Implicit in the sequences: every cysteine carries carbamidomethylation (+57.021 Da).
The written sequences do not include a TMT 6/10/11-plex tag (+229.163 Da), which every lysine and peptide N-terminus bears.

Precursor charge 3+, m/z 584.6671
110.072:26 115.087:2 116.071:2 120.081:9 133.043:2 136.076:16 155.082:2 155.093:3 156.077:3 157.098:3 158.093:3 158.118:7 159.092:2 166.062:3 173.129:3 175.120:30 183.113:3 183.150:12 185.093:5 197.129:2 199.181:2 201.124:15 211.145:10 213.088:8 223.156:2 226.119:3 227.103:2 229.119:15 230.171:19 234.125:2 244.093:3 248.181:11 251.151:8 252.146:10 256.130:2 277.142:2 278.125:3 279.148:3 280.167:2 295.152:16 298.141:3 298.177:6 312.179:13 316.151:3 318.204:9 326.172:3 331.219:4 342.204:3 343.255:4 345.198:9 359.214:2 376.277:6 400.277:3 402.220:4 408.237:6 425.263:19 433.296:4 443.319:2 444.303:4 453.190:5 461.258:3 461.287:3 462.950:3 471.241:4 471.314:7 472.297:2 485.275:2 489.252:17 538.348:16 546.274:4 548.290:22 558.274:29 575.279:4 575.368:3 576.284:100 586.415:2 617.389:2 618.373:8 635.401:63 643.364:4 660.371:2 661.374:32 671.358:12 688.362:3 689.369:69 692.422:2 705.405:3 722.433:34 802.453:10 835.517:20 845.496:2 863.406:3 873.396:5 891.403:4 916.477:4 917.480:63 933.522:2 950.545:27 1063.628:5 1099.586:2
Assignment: N(+0.98)GSSIIDLSPLIHR (prob. 99%)
Modifications: deamidation on N1; Backbone bonds with an ion: 13 of 13; Taxon: Mus musculus; Measured neutral mass: 1750.979 Da; Order taken from the database: none
Labelled peaks: y1+ (175.120); y2+ (312.179); y3+ (425.263); y4+ (538.348); y5+ (635.401); y5++ (318.204); y6+ (722.433); y7+ (835.517); y8+ (950.545); y9+ (1063.628); b1+ (345.198); b2+ (402.220); b3+ (489.252); b4+ (576.284); b5+ (689.369); b6+ (802.453); b7+ (917.480); y1-NH3+ (158.093); y2-NH3+ (295.152); y3-NH3+ (408.237); y5-NH3+ (618.373); y6-NH3+ (705.405); y8-NH3+ (933.522); b3-H2O+ (471.241); b4-H2O+ (558.274); b5-H2O+ (671.358); b9-H2O+ (1099.586); a3+ (461.258); a4+ (548.290); a5+ (661.374); int. SP-CO (157.098); int. SI-CO (173.129); int. SI-H2O (183.113); int. PL-CO (183.150); int. SP (185.093); int. SI (201.124); int. PL (211.145); int. IH-CO (223.156); int. ID (229.119); int. IH (251.151); int. LSP-H2O (280.167); int. DLS-H2O (298.141); int. LSP (298.177); int. DLS (316.151); int. IID (342.204); int. PLIH (461.287); H immonium (110.072); whole tag (230.171)

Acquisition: The sample comes from Mus musculus. Sample details: strain: C57BL/6J; material: pancreatic islets.